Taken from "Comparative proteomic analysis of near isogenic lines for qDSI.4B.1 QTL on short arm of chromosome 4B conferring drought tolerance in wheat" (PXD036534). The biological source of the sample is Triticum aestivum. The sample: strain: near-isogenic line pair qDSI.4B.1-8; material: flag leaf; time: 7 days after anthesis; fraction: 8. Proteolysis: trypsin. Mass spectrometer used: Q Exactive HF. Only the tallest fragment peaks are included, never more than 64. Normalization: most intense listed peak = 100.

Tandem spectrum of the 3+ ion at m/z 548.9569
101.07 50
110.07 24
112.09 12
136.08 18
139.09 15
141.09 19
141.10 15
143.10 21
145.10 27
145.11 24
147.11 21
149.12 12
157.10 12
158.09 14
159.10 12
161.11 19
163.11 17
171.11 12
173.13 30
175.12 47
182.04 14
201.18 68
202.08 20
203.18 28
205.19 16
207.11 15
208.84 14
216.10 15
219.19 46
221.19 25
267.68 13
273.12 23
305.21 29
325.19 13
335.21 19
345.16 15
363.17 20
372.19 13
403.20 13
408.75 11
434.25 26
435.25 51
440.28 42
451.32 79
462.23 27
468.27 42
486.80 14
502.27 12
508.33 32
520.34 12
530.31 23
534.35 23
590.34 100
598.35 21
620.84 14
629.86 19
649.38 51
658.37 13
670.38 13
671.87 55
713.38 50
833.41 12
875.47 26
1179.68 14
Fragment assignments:
451.32,y1 +K[+304.2054]
598.35,y2 +M[+15.9949]
713.38,y3 +D
363.17,b3 +FSQ
462.23,b4 +V
833.41,b8
534.35,y2-CH4SO
649.38,y3-CH4SO
345.16,b3-H2O
207.11,a2
101.07,imm. Q
305.21,cleaved tag
Ranking:
  FSQVVSNAVDM[+15.9949]K[+304.2054] 85%
Error: -0.4 ppm; Intensity explained: 24%; Cleavages seen: 6 of 11; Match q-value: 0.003; Observed mass: 1643.849 Da; Residues the ladder does not order: F1-Q3, V5-A8